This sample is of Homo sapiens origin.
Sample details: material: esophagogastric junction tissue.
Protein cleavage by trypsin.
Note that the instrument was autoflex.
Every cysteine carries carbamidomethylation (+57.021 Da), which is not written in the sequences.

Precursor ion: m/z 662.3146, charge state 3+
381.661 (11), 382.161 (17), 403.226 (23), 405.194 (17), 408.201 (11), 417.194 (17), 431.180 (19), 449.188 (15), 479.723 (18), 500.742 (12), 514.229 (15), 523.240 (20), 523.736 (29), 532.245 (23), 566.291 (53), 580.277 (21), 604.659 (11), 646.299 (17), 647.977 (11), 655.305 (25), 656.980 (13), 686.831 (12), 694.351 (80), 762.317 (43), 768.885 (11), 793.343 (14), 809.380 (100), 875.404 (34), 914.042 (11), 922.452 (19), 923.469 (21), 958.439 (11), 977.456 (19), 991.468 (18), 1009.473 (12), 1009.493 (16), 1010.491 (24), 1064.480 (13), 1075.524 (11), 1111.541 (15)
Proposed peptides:
1. SSHHPTDITSLDQYVER (prob. 0.99)
Mass error: -3.4 ppm; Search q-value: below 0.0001; From protein: Endoplasmin (HSP90B1, P14625); Organism: Homo sapiens; Order taken from the database: S1-H4, P5-D7, V15-R17
Peak assignments: 809.380 (y6+) | 694.351 (y5+) | 566.291 (y4+) | 762.317 (b7+) | 875.404 (b8+) | 532.245 (b10++) | 403.226 (y3+) | 523.240 (b10-H2O++) | 922.452 (y7+) | 431.180 (b4-H2O+) | 479.723 (b9-H2O++) | 646.299 (b12++) | 405.194 (y6++) | 1009.493 (y8+) | 449.188 (b4+) | 958.439 (b9-H2O+) | 768.885 (y13++) | 381.661 (b7++)